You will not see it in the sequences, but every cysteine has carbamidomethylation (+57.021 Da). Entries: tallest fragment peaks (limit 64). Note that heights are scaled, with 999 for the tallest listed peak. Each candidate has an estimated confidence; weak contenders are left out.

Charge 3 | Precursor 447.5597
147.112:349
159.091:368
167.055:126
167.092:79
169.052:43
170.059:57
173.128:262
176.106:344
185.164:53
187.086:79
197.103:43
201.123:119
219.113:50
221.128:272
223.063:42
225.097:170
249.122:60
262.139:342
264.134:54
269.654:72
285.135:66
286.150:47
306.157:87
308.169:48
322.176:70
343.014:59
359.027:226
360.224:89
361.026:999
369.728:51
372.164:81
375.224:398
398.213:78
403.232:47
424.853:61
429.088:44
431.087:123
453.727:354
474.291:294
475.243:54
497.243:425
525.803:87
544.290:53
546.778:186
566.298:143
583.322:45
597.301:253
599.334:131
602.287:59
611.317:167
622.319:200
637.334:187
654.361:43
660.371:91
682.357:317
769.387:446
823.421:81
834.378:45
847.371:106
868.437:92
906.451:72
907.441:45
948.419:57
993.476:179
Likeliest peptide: FTVSHFFDNVK - confident, 99%
Molecular formula: C64H89N15O17; Calculated monoisotopic mass: 1339.6561 Da; Error: +0.9 ppm; Share of listed intensity explained: 30%; Precursor neutral mass: 1339.657 Da
Assigned peaks: 147.112 -> y1, 360.224 -> y3, 622.319 -> y5, 769.387 -> y6, 906.451 -> y7, 453.727 -> y7^2, 993.476 -> y8, 497.243 -> y8^2, 546.778 -> y9^2, 597.301 -> y10^2, 249.122 -> b2, 221.128 -> a2, 372.164 -> internal-SHF

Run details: This one is from Arabidopsis thaliana. Purified TPLATE complex crosslinked with DSSO in solution, reduced, alkylated, Trypsin/LysC digested; nanoLC on 50 cm μPAC C18 column, Orbitrap Fusion Lumos data-dependent acquisition with stepped HCD. Cleaved with trypsin.